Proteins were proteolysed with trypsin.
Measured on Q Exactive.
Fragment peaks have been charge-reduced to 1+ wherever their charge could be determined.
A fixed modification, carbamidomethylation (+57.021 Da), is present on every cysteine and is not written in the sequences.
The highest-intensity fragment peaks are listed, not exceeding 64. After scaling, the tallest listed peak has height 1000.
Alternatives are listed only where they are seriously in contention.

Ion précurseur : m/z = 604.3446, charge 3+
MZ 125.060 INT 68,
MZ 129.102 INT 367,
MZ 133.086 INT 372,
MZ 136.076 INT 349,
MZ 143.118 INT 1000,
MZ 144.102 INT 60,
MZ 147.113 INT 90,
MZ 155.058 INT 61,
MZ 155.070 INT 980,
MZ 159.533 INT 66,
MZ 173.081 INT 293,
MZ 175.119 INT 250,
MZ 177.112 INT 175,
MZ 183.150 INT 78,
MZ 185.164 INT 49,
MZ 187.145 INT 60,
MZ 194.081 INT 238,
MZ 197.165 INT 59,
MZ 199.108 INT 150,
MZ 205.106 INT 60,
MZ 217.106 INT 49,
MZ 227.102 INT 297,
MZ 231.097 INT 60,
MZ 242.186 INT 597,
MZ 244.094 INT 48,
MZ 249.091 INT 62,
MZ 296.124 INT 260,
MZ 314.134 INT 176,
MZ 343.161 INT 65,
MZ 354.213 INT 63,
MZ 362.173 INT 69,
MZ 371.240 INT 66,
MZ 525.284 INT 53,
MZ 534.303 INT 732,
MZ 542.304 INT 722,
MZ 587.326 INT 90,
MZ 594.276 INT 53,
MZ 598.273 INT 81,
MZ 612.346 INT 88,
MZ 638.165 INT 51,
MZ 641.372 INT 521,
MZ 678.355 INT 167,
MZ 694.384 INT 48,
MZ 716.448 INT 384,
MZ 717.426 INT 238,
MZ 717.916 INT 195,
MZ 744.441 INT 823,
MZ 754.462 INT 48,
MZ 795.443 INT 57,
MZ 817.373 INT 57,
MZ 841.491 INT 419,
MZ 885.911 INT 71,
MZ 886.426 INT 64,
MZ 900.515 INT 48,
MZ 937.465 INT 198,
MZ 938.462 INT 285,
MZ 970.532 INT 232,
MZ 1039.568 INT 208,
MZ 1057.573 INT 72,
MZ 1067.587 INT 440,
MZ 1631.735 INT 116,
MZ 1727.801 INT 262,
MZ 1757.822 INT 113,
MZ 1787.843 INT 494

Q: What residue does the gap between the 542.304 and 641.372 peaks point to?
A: Measured gap 99.068 versus residue mass 99.068: a match to valine (V).

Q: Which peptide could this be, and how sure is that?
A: RITYPLPESLVGNPVR
Certainty: almost certain

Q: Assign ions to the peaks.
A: y1 175.119, y5 542.304, y6 641.372, y7 754.462, y10 1067.587, b3 371.240, b4 534.303, b6 744.441, b7 841.491, b8 970.532, b9 1057.573, y5-17 525.284, b3-17 354.213, b9-18 1039.568, a6 716.448, internal PES-18 296.124, internal PES 314.134, internal TYP 362.173, imm Y 136.076

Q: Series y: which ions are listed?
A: y1, y5, y6, y7 and y10.

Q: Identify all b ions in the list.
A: b3, b4, b6, b7, b8 and b9.

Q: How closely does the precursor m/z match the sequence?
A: That is an error of +1.0 ppm, since the calculated m/z is 604.3440.

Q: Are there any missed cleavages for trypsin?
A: 1 skipped, after R1.